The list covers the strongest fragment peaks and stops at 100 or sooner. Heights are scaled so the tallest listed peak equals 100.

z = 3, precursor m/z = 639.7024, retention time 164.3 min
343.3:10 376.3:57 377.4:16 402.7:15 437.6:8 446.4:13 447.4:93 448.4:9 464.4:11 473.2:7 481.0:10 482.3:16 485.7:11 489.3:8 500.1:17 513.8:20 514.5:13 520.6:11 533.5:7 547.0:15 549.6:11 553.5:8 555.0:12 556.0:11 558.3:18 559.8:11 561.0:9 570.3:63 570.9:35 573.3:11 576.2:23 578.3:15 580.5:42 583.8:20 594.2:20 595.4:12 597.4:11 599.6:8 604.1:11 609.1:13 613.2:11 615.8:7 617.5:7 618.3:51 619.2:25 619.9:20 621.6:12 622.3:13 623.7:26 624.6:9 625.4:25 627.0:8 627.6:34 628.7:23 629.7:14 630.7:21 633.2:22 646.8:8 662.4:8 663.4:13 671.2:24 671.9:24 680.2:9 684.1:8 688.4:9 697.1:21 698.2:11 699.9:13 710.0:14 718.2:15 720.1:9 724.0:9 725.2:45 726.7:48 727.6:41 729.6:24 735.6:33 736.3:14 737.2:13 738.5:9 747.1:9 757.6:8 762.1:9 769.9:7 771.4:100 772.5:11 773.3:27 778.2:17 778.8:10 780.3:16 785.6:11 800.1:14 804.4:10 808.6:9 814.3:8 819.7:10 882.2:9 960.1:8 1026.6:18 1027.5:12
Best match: (+229.16)-LTTDIGPVIDSEAK(+229.16)
Confidence in the match: very high
PTMs: a TMT 6/10/11-plex tag on the N-terminus and a TMT 6/10/11-plex tag on K14
Molecular formula: C79[13C]8H147N17[15N]2O28
Calculated mass: 1916.0872 Da
Explained intensity: 30%
Cleavages seen: 8 of 13
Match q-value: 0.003
Fragment assignments:
m/z 376.3: y1
m/z 377.4: y1 isotope
m/z 447.4: y2
m/z 448.4: y2 isotope
m/z 464.4: b7²⁺
m/z 513.8: b8²⁺
m/z 570.3: b9²⁺
m/z 576.2: y3
m/z 627.6: b10²⁺
m/z 662.4: b11-H2O²⁺
m/z 663.4: y4
m/z 735.6: b12²⁺
m/z 771.4: b13²⁺
m/z 773.3: b5
m/z 1026.6: b8
m/z 1027.5: b8 isotope

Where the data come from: For digestion, trypsin was used. The instrument in this experiment was Orbitrap Fusion Lumos; ions were fragmented by CID. Fragment tolerance: 0.5 m/z.